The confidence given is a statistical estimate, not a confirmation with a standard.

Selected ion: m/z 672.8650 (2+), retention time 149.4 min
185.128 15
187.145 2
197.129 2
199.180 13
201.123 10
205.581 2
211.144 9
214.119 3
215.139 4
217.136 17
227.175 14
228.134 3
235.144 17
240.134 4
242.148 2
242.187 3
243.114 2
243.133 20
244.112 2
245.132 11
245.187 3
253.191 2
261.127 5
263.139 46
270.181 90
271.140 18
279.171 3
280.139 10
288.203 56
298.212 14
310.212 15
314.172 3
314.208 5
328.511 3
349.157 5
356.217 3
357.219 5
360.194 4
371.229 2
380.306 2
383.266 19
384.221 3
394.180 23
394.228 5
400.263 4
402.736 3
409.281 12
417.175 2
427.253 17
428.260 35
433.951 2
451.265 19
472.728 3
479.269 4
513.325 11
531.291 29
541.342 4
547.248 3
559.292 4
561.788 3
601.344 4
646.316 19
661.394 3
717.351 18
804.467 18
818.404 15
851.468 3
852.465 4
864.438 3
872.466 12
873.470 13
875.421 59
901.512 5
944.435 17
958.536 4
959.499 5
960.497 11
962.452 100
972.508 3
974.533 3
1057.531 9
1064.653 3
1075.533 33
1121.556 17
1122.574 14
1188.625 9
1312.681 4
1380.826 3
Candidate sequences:
1) [Carbamyl]-LLLSGTADGADLR (very high, 99%)
Molecular formula: C56H97N17O21
Monoisotopic mass: 1343.7045 Da
Precursor mass error: +8.1 ppm
Share of listed intensity explained: 49%
Protein: Ankyrin repeat domain-containing protein 17 (ANKRD17, O75179)
Taxon: Homo sapiens
Measured neutral mass: 1343.715 Da
Interpreted peaks: 962.452 [y10+] | 270.181 [b2+] | 875.421 [y9+] | 288.203 [y2+] | 1075.533 [y11+] | 531.291 [y5+] | 646.316 [y6+] | 383.266 [b3+] | 717.351 [y7+] | 944.435 [y10-H2O+] | 818.404 [y8+] | 227.175 [internal LL] | 199.180 [internal LL-CO] | 201.123 [internal LS] | 1057.531 [b11+] | 1188.625 [y12+] | 314.208 [internal LLS] | 242.187 [a2+] | 472.728 [y10-H2O++] | 371.229 [internal LLSG]

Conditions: This one is from Homo sapiens. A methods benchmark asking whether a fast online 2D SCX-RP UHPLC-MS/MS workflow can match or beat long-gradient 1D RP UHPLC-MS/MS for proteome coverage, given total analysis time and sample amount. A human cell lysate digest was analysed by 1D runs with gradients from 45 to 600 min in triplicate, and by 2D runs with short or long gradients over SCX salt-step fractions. Sample details: run type: fraction series; material: cell lysate tryptic digest; method: 2D SCX-RP UHPLC-MS/MS, long gradients; fraction: SCX flow-through. Digestion: trypsin. MS/MS fragmentation: HCD.